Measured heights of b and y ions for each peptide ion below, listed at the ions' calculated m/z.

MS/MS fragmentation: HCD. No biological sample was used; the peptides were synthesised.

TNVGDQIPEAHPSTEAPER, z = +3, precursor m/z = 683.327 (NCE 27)
175.119|1 = y_1
216.098|49 = b_2
315.166|10 = b_3
372.188|2 = b_4
401.214|2 = y_3
443.717|2 = y_8++
472.251|4 = y_4
487.215|3 = b_5
512.246|2 = y_9++
547.765|5 = y_10++
601.294|1 = y_5
612.286|3 = y_11++
615.273|2 = b_6
660.813|100 = y_12++
702.342|1 = y_6
717.355|24 = y_13++
728.357|2 = b_7
781.384|10 = y_14++
789.374|1 = y_7
838.897|14 = y_15++
867.408|82 = y_16++
886.427|29 = y_8
916.942|31 = y_17++
973.964|1 = y_18++
1023.485|6 = y_9
1094.522|2 = y_10
1223.565|1 = y_11
1320.618|21 = y_12

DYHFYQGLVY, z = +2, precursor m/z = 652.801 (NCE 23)
182.081|38 = y_1
281.150|37 = y_2
394.234|1 = y_3
416.156|2 = b_3
427.677|1 = b_6++
451.255|1 = y_4
456.188|8 = b_7++
512.730|45 = b_8++
562.264|15 = b_9++
563.225|4 = b_4
579.314|1 = y_5
726.288|5 = b_5
854.347|9 = b_6
889.445|1 = y_7
911.368|29 = b_7
1024.452|100 = b_8
1123.521|41 = b_9

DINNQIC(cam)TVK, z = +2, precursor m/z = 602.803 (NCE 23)
147.113|100 = y_1
229.118|69 = b_2
246.181|19 = y_2
343.161|22 = b_3
347.229|18 = y_3
488.748|53 = y_8++
507.260|48 = y_4
620.344|43 = y_5
748.402|36 = y_6
862.445|23 = y_7
976.488|85 = y_8

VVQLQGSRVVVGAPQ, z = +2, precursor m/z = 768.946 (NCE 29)
147.076|6 = y_1
199.144|2 = b_2
244.129|100 = y_2
315.166|3 = y_3
327.203|7 = b_3
372.188|3 = y_4
434.754|2 = b_8++
440.287|1 = b_4
471.256|3 = y_5
484.288|2 = b_9++
533.822|2 = b_10++
568.345|1 = b_5
570.325|1 = y_6
583.356|1 = b_11++
611.867|1 = b_12++
625.367|1 = b_6
647.385|1 = b_13++
669.393|1 = y_7
669.878|1 = y_13++
825.494|1 = y_8
868.500|1 = b_8
912.526|1 = y_9
967.568|3 = b_9
969.548|4 = y_10
1066.637|6 = b_10
1097.606|3 = y_11
1165.705|12 = b_11
1210.690|3 = y_12
1222.727|3 = b_12
1293.764|31 = b_13
1338.749|1 = y_13

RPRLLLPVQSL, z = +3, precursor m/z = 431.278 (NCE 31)
132.102|50 = y_1
219.134|41 = y_2
318.719|13 = b_5++
375.261|100 = b_6++
423.787|75 = b_7++
473.321|88 = b_8++
523.346|28 = b_4
537.351|71 = b_9++
580.867|16 = b_10++
636.430|5 = b_5
749.514|9 = b_6
945.636|8 = b_8

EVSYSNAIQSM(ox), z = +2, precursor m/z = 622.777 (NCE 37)
166.053|78 = y_1
229.118|14 = b_2
253.085|100 = y_2
316.150|5 = b_3
381.144|11 = y_3
494.228|4 = y_4
751.326|7 = b_7

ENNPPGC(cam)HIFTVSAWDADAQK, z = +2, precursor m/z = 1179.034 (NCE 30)
147.113|8 = y_1
244.093|8 = b_2
275.171|7 = y_2
346.208|35 = y_3
358.136|7 = b_3
461.235|11 = y_4
532.273|24 = y_5
647.299|10 = y_6
833.379|12 = y_7
991.448|47 = y_9
1000.470|100 = y_18++
1019.436|10 = b_9
1338.632|20 = y_12

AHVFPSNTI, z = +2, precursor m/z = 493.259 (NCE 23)
132.102|36 = y_1
209.103|28 = b_2
233.150|46 = y_2
276.650|3 = b_5++
308.172|35 = b_3
320.166|4 = b_6++
347.193|3 = y_3
377.188|7 = b_7++
427.711|68 = b_8++
434.225|1 = y_4
455.240|54 = b_4
531.277|17 = y_5
552.293|5 = b_5
639.325|22 = b_6
678.346|3 = y_6
753.368|100 = b_7
854.416|59 = b_8

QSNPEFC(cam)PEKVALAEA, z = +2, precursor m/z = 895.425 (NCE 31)
216.098|100 = b_2
219.098|29 = y_2
290.135|28 = y_3
330.141|75 = b_3
403.219|9 = y_4
427.194|4 = b_4
474.256|5 = y_5
556.236|20 = b_5
573.324|3 = y_6
658.801|7 = b_11++
694.319|10 = b_12++
701.419|16 = y_7
703.305|25 = b_6
730.858|9 = y_13++
750.861|4 = b_13++
830.462|3 = y_8
863.335|33 = b_7
927.515|58 = y_9
1087.545|28 = y_10
1089.431|15 = b_9
1217.526|3 = b_10
1234.614|17 = y_11
1316.594|10 = b_11
1363.656|5 = y_12
1387.631|13 = b_12
1460.709|51 = y_13
1500.715|7 = b_13
1571.752|2 = b_14
1574.752|5 = y_14

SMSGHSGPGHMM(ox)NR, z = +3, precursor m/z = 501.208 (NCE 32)
175.119|9 = y_1
219.080|32 = b_2
289.162|7 = y_2
306.112|4 = b_3
352.652|14 = y_5++
381.163|4 = y_6++
429.689|15 = y_7++
436.197|16 = y_3
458.200|16 = y_8++
468.193|15 = b_10++
500.192|8 = b_5
501.716|43 = y_9++
567.238|39 = y_4
570.245|30 = y_10++
587.224|4 = b_6
598.756|17 = y_11++
642.272|100 = y_12++
644.246|6 = b_7
664.252|3 = b_13++
704.297|7 = y_5
707.792|10 = y_13++
761.318|7 = y_6
798.320|15 = b_9
858.371|13 = y_7
915.392|21 = y_8
1002.424|19 = y_9

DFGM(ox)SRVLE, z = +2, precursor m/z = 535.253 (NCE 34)
148.060|68 = y_1
261.145|28 = y_2
263.103|34 = b_2
320.124|24 = b_3
355.650|10 = b_6++
360.213|1 = y_3
375.694|2 = y_6++
404.205|4 = y_7++
405.184|5 = b_7++
461.726|2 = b_8++
467.159|2 = b_4
477.739|5 = y_8++
516.314|7 = y_4
603.346|41 = y_5
710.293|15 = b_6
750.381|15 = y_6
807.403|100 = y_7
809.361|25 = b_7
922.445|9 = b_8
954.471|1 = y_8

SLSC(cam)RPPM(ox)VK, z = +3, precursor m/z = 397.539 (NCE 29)
147.113|32 = y_1
201.123|16 = b_2
246.181|10 = y_2
393.217|1 = y_3
452.231|9 = y_7++
490.269|3 = y_4
495.747|100 = y_8++
552.289|7 = y_9++
587.322|11 = y_5
743.423|3 = y_6
798.393|3 = b_7